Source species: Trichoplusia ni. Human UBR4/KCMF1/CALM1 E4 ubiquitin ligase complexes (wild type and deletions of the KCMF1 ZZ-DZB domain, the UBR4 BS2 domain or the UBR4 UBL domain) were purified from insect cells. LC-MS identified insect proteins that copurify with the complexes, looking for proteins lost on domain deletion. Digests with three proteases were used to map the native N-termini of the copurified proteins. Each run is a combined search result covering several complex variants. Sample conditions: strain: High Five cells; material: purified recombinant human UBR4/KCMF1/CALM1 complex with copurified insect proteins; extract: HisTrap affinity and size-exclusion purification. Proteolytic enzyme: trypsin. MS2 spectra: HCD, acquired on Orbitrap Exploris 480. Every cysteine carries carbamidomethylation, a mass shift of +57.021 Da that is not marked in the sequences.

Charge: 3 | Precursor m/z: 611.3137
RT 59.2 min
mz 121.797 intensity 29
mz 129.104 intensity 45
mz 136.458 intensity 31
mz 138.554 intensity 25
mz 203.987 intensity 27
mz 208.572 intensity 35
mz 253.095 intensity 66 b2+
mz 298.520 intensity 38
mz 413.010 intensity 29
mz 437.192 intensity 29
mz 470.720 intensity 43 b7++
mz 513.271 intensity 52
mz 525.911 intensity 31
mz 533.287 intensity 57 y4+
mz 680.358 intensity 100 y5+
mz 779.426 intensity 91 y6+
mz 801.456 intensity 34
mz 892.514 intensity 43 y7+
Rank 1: HDFKPEWIVFWTAR [fairly confident]
Monoisotopic mass: 1830.9206 Da | Precursor error: -0.7 ppm | Bonds covered: 5 of 13 | Protein match: non-specific serine/threonine protein kinase (LOC113492874, A0A7E5VDN2) | Residues: 481-494 | Organism: Trichoplusia ni